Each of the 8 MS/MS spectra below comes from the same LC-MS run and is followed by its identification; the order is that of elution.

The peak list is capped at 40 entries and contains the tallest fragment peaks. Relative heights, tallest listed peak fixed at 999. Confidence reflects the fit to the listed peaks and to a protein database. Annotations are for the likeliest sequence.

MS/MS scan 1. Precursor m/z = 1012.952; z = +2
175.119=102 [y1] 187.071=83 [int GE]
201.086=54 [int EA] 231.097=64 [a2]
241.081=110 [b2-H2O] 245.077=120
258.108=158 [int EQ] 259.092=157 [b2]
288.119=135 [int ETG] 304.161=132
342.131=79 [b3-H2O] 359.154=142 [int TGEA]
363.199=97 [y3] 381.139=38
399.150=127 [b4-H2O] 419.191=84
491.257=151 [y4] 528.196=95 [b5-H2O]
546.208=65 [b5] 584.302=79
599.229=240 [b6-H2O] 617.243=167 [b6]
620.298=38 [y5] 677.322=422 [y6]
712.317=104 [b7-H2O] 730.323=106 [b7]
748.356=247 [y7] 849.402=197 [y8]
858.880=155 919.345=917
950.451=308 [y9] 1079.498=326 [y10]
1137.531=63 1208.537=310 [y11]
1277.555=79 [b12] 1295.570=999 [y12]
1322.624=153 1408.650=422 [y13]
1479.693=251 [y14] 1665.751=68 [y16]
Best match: EETGEALSEETTAGEQSTR
Probability correct: 99%
Other candidates: none

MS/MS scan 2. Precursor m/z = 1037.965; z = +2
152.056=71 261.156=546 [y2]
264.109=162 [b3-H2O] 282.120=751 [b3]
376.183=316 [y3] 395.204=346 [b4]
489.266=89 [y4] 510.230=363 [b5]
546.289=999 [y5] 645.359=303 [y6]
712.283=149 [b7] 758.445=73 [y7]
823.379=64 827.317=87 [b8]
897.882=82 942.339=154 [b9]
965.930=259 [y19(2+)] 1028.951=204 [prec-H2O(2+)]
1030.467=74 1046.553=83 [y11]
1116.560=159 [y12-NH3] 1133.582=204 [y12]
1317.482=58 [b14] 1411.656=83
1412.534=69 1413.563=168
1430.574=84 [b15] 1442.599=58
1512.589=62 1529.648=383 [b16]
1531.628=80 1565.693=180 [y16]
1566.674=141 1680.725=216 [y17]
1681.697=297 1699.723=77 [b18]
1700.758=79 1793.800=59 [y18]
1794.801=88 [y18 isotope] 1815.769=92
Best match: SGHLDSDDDSGSGSLVGIDNK
Probability correct: 99%
Other candidates: none

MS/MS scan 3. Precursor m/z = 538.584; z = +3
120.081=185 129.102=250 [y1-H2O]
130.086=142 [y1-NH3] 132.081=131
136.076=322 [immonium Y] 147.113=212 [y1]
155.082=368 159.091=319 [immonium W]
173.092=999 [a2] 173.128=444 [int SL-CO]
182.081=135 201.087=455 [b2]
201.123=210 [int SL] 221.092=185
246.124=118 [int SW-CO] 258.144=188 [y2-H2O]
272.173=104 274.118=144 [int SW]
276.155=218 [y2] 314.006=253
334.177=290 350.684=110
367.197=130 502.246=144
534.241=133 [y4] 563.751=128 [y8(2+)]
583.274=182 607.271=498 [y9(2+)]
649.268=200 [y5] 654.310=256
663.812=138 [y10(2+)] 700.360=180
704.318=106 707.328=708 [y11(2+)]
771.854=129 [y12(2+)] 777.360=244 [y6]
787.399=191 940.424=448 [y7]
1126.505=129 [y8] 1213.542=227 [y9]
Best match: AESLSWYKDEEEK
Probability correct: 99%
Other candidates: none

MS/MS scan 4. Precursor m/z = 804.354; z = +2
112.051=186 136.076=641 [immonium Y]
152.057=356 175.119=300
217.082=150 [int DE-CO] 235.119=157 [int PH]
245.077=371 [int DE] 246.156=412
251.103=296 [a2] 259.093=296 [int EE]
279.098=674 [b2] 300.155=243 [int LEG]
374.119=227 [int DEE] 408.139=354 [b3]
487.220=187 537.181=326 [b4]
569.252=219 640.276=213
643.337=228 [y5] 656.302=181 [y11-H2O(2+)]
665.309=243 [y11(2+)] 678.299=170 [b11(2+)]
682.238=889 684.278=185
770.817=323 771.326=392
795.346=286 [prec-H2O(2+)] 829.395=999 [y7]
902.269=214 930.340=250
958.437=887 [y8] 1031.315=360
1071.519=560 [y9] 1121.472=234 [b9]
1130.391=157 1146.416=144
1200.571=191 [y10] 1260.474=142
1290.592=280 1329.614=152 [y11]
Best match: YDEELEGERPHSF
Probability correct: 99%
Other candidates: none

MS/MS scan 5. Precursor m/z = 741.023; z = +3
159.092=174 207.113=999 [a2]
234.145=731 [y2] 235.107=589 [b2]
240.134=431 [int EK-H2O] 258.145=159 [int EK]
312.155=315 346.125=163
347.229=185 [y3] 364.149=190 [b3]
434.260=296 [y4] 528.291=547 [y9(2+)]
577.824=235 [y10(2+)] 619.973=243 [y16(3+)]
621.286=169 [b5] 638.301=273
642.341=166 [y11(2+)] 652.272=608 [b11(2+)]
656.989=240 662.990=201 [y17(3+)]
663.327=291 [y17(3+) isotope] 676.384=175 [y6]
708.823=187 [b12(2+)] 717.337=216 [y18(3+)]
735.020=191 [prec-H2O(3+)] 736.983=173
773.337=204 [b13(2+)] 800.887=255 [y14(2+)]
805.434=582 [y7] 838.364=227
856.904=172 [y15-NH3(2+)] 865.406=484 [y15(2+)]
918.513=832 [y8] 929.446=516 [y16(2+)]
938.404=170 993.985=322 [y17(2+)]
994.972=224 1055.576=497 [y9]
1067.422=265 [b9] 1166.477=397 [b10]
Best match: AYEKEDSDEVHLEELSLSK
Probability correct: 99%
Other candidates: none

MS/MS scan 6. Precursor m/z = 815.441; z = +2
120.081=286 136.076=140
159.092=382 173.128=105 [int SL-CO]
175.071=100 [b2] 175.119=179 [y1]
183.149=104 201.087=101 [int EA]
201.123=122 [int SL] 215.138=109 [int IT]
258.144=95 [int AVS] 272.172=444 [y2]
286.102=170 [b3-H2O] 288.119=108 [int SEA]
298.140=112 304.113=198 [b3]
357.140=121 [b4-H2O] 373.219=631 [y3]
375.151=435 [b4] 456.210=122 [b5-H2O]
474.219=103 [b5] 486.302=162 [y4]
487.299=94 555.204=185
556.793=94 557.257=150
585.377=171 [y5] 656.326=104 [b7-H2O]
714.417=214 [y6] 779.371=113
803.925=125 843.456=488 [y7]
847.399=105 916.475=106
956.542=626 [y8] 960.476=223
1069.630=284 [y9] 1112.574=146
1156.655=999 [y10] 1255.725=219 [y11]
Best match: SSEAVSLLEEVITPR
Probability correct: 99%
Other candidates: none

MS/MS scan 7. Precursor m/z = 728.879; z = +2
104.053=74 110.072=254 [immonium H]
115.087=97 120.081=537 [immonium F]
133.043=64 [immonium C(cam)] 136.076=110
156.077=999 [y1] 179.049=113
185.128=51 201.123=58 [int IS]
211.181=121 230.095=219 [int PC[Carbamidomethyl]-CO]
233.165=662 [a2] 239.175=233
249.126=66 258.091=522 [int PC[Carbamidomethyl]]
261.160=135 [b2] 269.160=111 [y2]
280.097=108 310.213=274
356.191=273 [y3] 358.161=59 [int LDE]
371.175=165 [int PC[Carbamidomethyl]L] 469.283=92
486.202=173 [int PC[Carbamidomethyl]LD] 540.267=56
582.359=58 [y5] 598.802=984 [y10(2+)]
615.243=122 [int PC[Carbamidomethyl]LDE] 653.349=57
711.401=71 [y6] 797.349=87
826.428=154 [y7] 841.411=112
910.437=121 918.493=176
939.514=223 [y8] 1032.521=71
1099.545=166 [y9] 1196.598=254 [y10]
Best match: LFPC[Carbamidomethyl]LDELISIH
Probability correct: 99%
Other candidates: none

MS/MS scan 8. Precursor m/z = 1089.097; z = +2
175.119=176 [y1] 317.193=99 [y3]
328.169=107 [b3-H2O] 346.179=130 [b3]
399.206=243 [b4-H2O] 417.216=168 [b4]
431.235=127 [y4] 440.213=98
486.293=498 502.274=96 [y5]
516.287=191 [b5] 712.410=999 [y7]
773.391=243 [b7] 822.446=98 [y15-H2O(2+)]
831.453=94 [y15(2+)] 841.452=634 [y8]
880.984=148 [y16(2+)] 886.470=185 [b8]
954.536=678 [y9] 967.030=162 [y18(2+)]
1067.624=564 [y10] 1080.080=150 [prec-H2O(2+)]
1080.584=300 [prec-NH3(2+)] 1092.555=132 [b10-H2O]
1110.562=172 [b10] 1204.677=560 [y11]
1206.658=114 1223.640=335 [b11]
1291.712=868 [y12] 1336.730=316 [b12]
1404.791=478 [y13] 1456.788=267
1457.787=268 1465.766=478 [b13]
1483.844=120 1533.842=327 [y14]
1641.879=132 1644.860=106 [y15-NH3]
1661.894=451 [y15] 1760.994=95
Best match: MLTAVQEISHLIEPLANAAR
Probability correct: 99%
Other candidates: none

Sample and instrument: The biological source of the sample is Homo sapiens. Sample conditions: material: peripheral blood mononuclear cell nuclear extract; treatment: none (nuclear proteome); extract: nuclear extract, FASP digest; method: label-free, SAX fractionation; fraction: SAX pH 3. Peptide fragmentation: HCD.